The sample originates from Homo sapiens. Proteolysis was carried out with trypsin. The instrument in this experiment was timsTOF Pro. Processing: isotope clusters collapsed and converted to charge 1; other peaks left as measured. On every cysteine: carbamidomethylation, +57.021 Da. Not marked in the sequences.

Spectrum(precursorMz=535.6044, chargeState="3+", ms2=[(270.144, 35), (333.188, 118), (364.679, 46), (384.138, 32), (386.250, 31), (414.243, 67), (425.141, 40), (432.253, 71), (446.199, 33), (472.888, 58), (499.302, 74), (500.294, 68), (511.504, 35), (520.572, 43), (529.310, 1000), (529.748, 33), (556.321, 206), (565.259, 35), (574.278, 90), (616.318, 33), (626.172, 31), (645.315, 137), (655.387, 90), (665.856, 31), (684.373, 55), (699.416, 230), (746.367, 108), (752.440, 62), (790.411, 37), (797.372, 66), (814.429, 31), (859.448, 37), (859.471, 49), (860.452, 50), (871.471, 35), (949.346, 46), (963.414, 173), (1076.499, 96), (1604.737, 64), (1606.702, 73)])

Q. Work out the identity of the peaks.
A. 333.188: y3 | 432.253: y4 | 529.310: y5 | 699.416: y7 | 859.448: y8 | 414.243: b4 | 574.278: b5 | 645.315: b6 | 746.367: b7 | 963.414: b9 | 1076.499: b10 | 364.679: b7-H2O++ | 529.748: b10-H2O++ | 386.250: a4

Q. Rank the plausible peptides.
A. RGSLCATCGLPVTGR 0.99

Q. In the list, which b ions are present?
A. b4, b5, b6, b7, b9 and b10.

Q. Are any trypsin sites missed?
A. 1 missed: after R1.

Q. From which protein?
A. Transforming growth factor beta-1-induced transcript 1 protein (TGFB1I1, O43294), residues 401 to 415.